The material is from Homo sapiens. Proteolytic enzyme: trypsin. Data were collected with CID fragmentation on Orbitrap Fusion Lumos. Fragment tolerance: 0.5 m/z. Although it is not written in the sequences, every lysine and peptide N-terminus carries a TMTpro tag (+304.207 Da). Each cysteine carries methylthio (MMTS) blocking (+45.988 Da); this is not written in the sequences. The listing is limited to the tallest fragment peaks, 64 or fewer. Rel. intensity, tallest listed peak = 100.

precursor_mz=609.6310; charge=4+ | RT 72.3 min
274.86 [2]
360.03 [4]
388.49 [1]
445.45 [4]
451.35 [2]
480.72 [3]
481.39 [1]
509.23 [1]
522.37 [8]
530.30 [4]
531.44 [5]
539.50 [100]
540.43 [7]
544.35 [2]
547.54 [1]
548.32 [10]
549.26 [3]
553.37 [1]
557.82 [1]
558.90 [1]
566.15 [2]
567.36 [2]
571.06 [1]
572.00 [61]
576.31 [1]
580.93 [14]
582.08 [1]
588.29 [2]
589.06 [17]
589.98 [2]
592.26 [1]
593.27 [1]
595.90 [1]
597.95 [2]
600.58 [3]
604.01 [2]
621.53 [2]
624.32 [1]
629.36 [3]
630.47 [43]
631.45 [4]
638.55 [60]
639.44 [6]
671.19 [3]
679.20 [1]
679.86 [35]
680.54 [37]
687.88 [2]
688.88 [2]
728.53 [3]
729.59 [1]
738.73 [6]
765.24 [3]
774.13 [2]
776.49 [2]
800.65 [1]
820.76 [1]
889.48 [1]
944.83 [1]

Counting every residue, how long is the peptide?
14 residues.

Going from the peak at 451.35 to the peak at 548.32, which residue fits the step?
The spacing of 96.97 matches proline (P), whose residue mass is 97.05.

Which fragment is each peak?
451.35 is y1, 522.37 is b7-H2O 2+, 539.50 is y4 2+, 548.32 is y2, 549.26 is y2 isotope, 572.00 is b8-H2O 2+, 580.93 is b8 2+, 589.06 is y5 2+, 629.36 is b3-H2O, 630.47 is b9 2+, 638.55 is y6 2+, 679.86 is b10 2+, 687.88 is y7 2+, 728.53 is b11 2+, 738.73 is y8 2+, 776.49 is b4

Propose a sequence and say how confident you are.
1. DVQEIATVVVPKPK	0.99